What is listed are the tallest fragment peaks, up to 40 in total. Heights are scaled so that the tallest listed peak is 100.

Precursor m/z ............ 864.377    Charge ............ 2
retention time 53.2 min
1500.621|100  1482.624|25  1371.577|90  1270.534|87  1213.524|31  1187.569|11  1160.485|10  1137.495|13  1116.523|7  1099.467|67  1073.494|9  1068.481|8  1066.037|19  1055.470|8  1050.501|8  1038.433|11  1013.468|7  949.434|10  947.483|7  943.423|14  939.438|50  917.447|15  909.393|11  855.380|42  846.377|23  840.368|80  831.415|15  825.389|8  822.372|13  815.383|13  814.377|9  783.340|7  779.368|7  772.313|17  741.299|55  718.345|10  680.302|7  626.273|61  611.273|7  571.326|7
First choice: QVETGNC(cam)VVDC(cam)GAYR
Confidence in the match: 99%
Modified residues: carbamidomethylation on C7 and carbamidomethylation on C11
Share of listed intensity explained: 66%
Cleavages seen: 8 of 14
Protein match: protein-serine/threonine phosphatase (BN1205_094840, A0A125YZL9)
Protein's organism: Toxoplasma gondii
Neutral mass: 1726.739 Da
What each peak is: b6-H2O (611.27); y5 (626.27); y6 (741.30); y7 (840.37); prec-H2O++ (855.38); y8 (939.44); y9 (1099.47); y11 (1270.53); y12 (1371.58); y13-H2O (1482.62); y13 (1500.62)

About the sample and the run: The study covers Homo sapiens and Toxoplasma gondii RH. Recorded for this sample: strain: RH AP2XII-1 mAID / AP2XI-2 mAID; material: infected human foreskin fibroblast cells; genotype: AP2XII-1 and AP2XI-2 conditional double knockdown (auxin-inducible degron); treatment: indole-3-acetic acid (AP2 depletion); time: 48 h; medium: DMEM with 10% fetal bovine serum. Proteins were subjected to digestion with trypsin. MS used: Q Exactive HF.